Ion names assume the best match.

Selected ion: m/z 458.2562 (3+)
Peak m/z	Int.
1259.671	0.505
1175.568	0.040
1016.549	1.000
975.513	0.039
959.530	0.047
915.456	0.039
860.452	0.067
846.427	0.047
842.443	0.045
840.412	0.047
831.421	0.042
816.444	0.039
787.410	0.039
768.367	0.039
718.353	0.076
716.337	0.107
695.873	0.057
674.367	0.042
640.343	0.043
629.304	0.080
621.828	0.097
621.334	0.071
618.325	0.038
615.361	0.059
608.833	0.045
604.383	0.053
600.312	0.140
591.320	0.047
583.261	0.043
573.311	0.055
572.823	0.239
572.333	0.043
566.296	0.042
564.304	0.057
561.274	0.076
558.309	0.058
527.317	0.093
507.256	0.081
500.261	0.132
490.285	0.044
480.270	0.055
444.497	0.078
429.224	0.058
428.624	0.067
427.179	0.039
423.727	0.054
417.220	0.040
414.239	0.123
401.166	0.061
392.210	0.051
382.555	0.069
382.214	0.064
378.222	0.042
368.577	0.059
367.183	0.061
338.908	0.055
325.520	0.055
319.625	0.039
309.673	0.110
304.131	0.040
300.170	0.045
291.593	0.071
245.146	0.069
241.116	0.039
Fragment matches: y4^2 245.146, y5^2 309.673, y6^2 367.183, b7^2 378.222, b4 414.239, y7^2 423.727, y8^2 480.270, y9-NH3^2 500.261, b5 527.317, y10-NH3^2 564.304, y10^2 572.823, b11-NH3^2 591.320, y5-H2O 600.312, y5 618.325, y11-H2O^2 621.334, y11-NH3^2 621.828, y6-NH3 716.337, y7 846.427, y8 959.530, y9 1016.549, y11 1259.671
What it could be: {"LDKGLIDESARR": 0.99}
Mods: none | Elemental formula: C57H101N19O20 | Mass error: -0.2 ppm | Backbone bonds with an ion: 8 of 11 | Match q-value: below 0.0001 | From protein: Methylglutaconyl-CoA hydratase (CCNA_02251, A0A0H3CA75) | Taxon: Caulobacter vibrioides | Residues whose order the peaks leave open: S9-R12

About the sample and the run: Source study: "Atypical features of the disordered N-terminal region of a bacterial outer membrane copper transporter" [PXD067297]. The sample originates from Caulobacter vibrioides NA1000. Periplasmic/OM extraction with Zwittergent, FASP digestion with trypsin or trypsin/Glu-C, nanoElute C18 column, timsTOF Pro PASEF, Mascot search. Conditions of this sample: strain: NA1000; medium: PYE. Proteolysis: trypsin. Spectra were acquired on timsTOF Pro.